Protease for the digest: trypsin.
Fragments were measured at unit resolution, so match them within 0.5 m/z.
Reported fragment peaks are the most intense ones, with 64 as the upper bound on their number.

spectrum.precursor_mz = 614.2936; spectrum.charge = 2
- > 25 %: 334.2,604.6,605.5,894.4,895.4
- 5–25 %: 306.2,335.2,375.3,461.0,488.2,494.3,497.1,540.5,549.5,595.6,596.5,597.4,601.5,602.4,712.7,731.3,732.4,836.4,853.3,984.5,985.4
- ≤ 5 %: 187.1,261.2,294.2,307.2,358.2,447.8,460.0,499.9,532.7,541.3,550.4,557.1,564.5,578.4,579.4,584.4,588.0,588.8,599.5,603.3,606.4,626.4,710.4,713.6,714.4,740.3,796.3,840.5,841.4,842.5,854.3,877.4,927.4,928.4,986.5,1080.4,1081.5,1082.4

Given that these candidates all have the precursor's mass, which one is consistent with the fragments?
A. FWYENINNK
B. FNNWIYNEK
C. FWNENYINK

The answer is A. Counting the matched b and y ions gives 15 for A, 3 for B and 8 for C.

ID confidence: 99%
Annotated peaks:
mz,ion
894.4,y7
895.4,y7 iso1
334.2,b2
605.5,precursor-H2O^2
731.3,y6
306.2,a2
602.4,y5
375.3,y3
497.1,b3
853.3,b6
732.4,y6 iso1
836.4,b6-NH3
488.2,y4
740.3,b5
854.3,b6 iso1
1080.4,y8
603.3,y5 iso1
877.4,y7-NH3
626.4,b4
261.2,y2
358.2,y3-NH3